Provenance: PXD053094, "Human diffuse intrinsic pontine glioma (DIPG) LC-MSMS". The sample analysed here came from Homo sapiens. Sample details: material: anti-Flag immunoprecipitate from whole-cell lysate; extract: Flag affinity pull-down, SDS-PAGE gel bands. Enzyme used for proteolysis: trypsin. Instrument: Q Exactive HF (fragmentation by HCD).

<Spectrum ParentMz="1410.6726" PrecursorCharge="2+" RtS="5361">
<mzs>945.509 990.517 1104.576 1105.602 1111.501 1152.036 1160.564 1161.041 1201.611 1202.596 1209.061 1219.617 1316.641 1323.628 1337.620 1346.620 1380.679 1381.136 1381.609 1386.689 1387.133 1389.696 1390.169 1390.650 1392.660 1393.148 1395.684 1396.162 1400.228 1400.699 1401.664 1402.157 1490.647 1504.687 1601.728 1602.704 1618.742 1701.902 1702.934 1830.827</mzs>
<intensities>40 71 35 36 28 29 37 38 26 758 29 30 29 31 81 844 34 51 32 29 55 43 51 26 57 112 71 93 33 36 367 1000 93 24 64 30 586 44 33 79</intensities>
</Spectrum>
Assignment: not identified
Measured neutral mass: 2819.331 Da